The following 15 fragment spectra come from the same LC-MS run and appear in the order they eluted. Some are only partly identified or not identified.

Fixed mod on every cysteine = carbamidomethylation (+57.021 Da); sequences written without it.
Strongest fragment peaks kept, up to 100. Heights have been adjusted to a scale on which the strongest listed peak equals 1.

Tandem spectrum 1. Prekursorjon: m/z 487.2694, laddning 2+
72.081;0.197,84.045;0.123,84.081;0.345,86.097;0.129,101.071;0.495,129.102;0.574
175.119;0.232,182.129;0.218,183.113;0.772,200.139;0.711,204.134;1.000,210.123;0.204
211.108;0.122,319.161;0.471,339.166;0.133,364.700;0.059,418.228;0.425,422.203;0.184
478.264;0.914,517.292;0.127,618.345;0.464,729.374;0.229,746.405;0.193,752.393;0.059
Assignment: QVQTVVDGK
Probability correct: 0.99
Share of listed intensity explained: 82%
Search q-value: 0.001
Source protein: Ubiquinol--cytochrome c reductase, cytochrome c1 (petC, Q88N93)
Observed mass: 972.524 Da
Explained peaks:
y2: 204.134
y3: 319.161
y4: 418.228
y5: 517.292
y6: 618.345
y7: 746.405
y1-H2O: 129.102
y7-NH3: 729.374
y7-H2O++: 364.700
b2-H2O: 210.123
b2-NH3: 211.108
b3-NH3: 339.166
b7-H2O: 752.393
a1: 101.071
a2: 200.139
p-H2O++: 478.264
imm V: 72.081
imm Q-NH3: 84.045
imm K-NH3: 84.081

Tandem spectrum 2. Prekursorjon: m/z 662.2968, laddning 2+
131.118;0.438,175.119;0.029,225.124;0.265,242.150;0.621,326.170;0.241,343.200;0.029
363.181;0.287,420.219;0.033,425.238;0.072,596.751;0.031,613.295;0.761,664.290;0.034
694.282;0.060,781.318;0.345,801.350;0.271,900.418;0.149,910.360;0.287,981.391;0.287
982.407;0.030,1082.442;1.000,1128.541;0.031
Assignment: LQTAESSEDGMR
Probability correct: 0.99
Share of listed intensity explained: 66%
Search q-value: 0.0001
Source protein: DNA topoisomerase 1 (topA, Q88KZ9)
Observed mass: 1322.579 Da
Explained peaks:
y1: 175.119
y3: 363.181
y6: 694.282
y7: 781.318
y8: 910.360
y9: 981.391
y10: 1082.442
b2: 242.150
b3: 343.200
y11-H2O++: 596.751
b2-NH3: 225.124
b3-NH3: 326.170
Probably co-isolated: VPEVVHEDGTSR/2 at m/z 662.83, with y4 420.219, b4 425.238, y6 664.290, y7 801.350, y8 900.418

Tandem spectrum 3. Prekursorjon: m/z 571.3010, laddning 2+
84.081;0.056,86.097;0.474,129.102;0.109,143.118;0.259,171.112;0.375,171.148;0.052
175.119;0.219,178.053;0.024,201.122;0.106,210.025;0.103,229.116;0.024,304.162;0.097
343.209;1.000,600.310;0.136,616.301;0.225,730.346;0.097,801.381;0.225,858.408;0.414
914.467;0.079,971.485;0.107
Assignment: AVLGGGSPEAQR
Probability correct: 0.90
Share of listed intensity explained: 53%
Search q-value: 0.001
Source protein: Transcriptional regulator, TetR family (PP_3960, Q88FW7)
Observed mass: 1140.587 Da
Explained peaks:
y1: 175.119
y5: 600.310
y8: 801.381
y9: 858.408
y10: 971.485
b2: 171.112
a2: 143.118
imm L/I: 86.097

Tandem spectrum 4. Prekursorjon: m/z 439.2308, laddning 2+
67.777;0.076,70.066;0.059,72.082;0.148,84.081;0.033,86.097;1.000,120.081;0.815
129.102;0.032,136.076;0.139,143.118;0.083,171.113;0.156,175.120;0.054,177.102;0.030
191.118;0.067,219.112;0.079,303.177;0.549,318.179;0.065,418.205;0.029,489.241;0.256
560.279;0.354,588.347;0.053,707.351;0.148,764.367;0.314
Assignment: LGFAADQR
Probability correct: 0.99
Share of listed intensity explained: 87%
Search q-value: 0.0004
Source protein: GTP cyclohydrolase-2 (ribA, Q88QH1)
Observed mass: 876.447 Da
Explained peaks:
y1: 175.120
y2: 303.177
y3: 418.205
y4: 489.241
y5: 560.279
y6: 707.351
y7: 764.367
b2: 171.113
b3: 318.179
a2: 143.118
FA-CO internal: 191.118
FA internal: 219.112
imm L/I: 86.097
imm F: 120.081

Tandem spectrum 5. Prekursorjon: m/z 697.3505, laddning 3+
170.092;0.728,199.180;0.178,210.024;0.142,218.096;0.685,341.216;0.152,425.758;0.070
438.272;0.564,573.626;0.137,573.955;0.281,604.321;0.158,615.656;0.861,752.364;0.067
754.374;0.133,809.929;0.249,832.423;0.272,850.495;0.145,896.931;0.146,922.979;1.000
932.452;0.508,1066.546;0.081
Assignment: NMPEGPYKADHPLTTPPPK
Probability correct: 0.90
Share of listed intensity explained: 57%
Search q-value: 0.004
Source protein: NADH-quinone oxidoreductase subunit C/D (nuoC, Q88FH5)
Observed mass: 2089.030 Da
Explained peaks:
y3: 341.216
y4: 438.272
y8: 850.495
y8++: 425.758
y15++: 809.929
y17++: 922.979
y17+++: 615.656
a2: 218.096

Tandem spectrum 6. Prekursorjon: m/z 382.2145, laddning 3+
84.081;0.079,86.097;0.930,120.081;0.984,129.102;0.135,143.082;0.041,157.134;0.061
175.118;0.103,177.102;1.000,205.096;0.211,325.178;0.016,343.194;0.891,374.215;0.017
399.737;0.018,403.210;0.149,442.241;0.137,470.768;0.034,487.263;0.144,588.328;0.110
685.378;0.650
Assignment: GFAAIPGKPMR
Probability correct: 0.99
Share of listed intensity explained: 93%
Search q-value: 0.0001
Source protein: Protein CobW (cobW, Q88H57)
Observed mass: 1143.622 Da
Explained peaks:
y1: 175.118
y3: 403.210
y5: 588.328
y6: 685.378
y6++: 343.194
y7++: 399.737
y9++: 470.768
b2: 205.096
b5-H2O: 442.241
a2: 177.102
AA internal: 143.082
imm K-NH3: 84.081
imm L/I: 86.097
imm F: 120.081

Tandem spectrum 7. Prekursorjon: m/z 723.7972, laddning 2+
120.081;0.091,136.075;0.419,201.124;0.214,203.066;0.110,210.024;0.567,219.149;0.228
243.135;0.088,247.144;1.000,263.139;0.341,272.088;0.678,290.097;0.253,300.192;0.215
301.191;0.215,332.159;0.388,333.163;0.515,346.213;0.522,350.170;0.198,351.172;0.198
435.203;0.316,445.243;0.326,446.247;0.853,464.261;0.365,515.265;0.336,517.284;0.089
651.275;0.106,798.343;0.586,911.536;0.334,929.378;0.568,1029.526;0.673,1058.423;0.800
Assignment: SDSVEMFTDGACK
Probability correct: 0.99
Share of listed intensity explained: 30%
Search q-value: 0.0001
Source protein: Ribonuclease HI (rnhA, Q88FF5)
Observed mass: 1445.580 Da
Explained peaks:
y4: 435.203
y6: 651.275
y7: 798.343
y8: 929.378
y9: 1058.423
b2: 203.066
b3: 290.097
b3-H2O: 272.088
imm F: 120.081

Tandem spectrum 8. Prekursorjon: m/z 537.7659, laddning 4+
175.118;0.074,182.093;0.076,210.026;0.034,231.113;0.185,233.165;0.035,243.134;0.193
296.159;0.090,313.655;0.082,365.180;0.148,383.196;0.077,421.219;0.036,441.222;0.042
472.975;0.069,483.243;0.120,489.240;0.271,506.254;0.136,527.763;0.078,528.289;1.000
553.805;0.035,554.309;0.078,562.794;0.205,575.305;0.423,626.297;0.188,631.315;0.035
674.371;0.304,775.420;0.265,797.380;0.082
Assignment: LFHTSDWHLGQSLHGQER
Probability correct: 0.90
Share of listed intensity explained: 27%
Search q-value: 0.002
Source protein: Nuclease SbcCD subunit D (sbcD, Q88LB0)
Observed mass: 2147.034 Da
Explained peaks:
y1: 175.118
y4: 489.240
y5: 626.297
y5++: 313.655
y9++: 506.254
y10++: 562.794
y11++: 631.315
y11+++: 421.219
y12+++: 483.243
a2: 233.165

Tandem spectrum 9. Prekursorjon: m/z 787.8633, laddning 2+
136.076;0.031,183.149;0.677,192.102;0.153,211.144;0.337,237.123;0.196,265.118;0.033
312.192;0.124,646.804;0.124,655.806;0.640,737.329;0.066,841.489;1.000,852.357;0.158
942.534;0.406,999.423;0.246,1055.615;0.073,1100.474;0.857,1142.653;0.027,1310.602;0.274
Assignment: YTPITFDTSDESAK
Probability correct: 0.90
Share of listed intensity explained: 69%
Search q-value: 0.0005
Source protein: Amino-acid ABC transporter-binding protein YhdW (yhdW, Q88NB5)
Observed mass: 1573.712 Da
Explained peaks:
y7: 737.329
y8: 852.357
y9: 999.423
y10: 1100.474
y12: 1310.602
y12++: 655.806
b2: 265.118
y12-H2O++: 646.804
a2: 237.123
PI-CO internal: 183.149
PI internal: 211.144
TPI internal: 312.192
imm Y: 136.076
Probably co-isolated: VDDTSLTPSAQVLAR/2 at m/z 786.92, with y8 841.489, y9 942.534, y10 1055.615, y11 1142.653

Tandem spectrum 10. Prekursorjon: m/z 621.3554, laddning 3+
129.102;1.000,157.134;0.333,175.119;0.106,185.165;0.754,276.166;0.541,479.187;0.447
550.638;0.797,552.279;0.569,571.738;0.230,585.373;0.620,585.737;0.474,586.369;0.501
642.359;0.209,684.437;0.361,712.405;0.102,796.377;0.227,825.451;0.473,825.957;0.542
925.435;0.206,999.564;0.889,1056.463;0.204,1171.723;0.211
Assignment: LVPEHDPVYKVSIIPR
Probability correct: 0.45
Alternatives: IVPEHDPVYKVSIIPR, 0.45
Observed mass: 1861.044 Da
Explained peaks (first sequence):
y1: 175.119
y5: 585.373
y6: 684.437
y10: 1171.723
y10++: 586.369
y12++: 712.405
y14++: 825.451
y14+++: 550.638
a2: 185.165
PEHD internal: 479.187
y14++ isotope: 825.957

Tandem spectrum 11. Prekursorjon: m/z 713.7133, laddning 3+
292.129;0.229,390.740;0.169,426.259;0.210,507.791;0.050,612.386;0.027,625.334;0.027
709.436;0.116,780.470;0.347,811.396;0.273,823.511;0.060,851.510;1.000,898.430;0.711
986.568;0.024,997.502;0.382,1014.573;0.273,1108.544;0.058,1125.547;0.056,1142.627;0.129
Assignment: AASRLPLAAYQVSGEYAMIK
Probability correct: 0.90
Share of listed intensity explained: 99%
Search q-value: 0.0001
Source protein: Delta-aminolevulinic acid dehydratase (hemB, Q88IT6)
Observed mass: 2138.118 Da
Explained peaks:
y5: 625.334
y7: 811.396
y8: 898.430
y9: 997.502
y10: 1125.547
b7: 709.436
b8: 780.470
b8++: 390.740
b9: 851.510
b9++: 426.259
b10: 1014.573
b10++: 507.791
b11: 1142.627
y10-NH3: 1108.544
a9: 823.511
YQ internal: 292.129

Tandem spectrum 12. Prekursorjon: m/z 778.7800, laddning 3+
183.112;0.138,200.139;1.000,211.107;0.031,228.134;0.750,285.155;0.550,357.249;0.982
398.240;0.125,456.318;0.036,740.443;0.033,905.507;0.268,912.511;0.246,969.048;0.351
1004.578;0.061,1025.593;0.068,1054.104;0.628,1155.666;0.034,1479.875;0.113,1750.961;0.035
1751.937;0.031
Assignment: NLGLLSEQPVKTAEGLEVVPLK
Probability correct: 0.90
Share of listed intensity explained: 90%
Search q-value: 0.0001
Source protein: Saccharopine dehydrogenase (PP_2928, Q88IS1)
Observed mass: 2333.318 Da
Explained peaks:
y3: 357.249
y4: 456.318
y11: 1155.666
y14: 1479.875
y14++: 740.443
y17++: 912.511
y18++: 969.048
y19++: 1025.593
y20++: 1054.104
b2: 228.134
b3: 285.155
b4: 398.240
b2-NH3: 211.107
a2: 200.139

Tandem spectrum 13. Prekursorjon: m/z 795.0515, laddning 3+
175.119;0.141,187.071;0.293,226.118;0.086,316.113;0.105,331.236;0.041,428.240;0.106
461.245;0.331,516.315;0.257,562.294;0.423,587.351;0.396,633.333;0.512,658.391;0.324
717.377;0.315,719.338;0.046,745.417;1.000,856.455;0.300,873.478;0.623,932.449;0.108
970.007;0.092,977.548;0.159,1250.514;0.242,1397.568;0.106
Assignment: ADEESFADKAGEFLQSAAGQAIK
Probability correct: 0.99
Share of listed intensity explained: 65%
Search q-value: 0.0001
Source protein: AAA+ ATPase domain-containing protein (PP_1372, Q88N44)
Observed mass: 2382.133 Da
Explained peaks:
y3: 331.236
y5: 516.315
y6: 587.351
y7: 658.391
y8: 745.417
y9: 873.478
y19++: 970.007
b2: 187.071
b3: 316.113
b12: 1250.514
b13: 1397.568
y9-NH3: 856.455
y9-H2O++: 428.240

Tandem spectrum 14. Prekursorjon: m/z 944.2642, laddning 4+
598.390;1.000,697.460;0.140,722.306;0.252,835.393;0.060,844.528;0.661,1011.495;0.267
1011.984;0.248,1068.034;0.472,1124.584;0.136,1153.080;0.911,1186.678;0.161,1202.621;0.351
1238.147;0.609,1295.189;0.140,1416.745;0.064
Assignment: [Gln->pyro-Glu]-QKPIYHSTYTGRPPDEPAILGVALNEVFVPILQK
Probability correct: 0.90
Share of listed intensity explained: 86%
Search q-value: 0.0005
Source protein: 3-octaprenyl-4-hydroxybenzoate carboxy-lyase (ubiD, Q88CG8)
Observed mass: 3773.028 Da
Explained peaks:
y5: 598.390
y6: 697.460
y7: 844.528
y10: 1186.678
b18++: 1011.495
b19++: 1068.034
b20++: 1124.584
b21++: 1153.080
b22++: 1202.621
b23++: 1238.147

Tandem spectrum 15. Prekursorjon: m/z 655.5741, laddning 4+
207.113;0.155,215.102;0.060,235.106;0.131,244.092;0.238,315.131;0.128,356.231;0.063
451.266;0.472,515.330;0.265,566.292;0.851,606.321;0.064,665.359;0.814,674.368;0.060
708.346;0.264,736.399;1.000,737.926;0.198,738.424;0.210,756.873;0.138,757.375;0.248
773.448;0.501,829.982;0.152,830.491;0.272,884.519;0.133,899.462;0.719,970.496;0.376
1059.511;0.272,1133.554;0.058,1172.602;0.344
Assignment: VDMLDRESLINEAYAYAVDLYR
Probability correct: 0.99
Share of listed intensity explained: 72%
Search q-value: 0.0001
Source protein: Glycosyl transferase (PP_1786, Q88LZ0)
Observed mass: 2618.267 Da
Explained peaks:
y3: 451.266
y4: 566.292
y5: 665.359
y6: 736.399
y7: 899.462
y8: 970.496
y9: 1133.554
b2: 215.102
b9: 1059.511
b10: 1172.602
b12++: 708.346
AY-CO internal: 207.113
AY internal: 235.106
NE internal: 244.092
NEA internal: 315.131

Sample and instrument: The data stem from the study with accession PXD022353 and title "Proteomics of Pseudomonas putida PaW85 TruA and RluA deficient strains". Origin (species): Pseudomonas putida KT2440. The sample: strain: PaW85 (KT2440 isogenic); material: whole cells; genotype: truA deletion; medium: M9 glucose + casamino acids; time: mid-log phase. Protein digestion was performed with trypsin. Mass spectrometer: LTQ Orbitrap XL.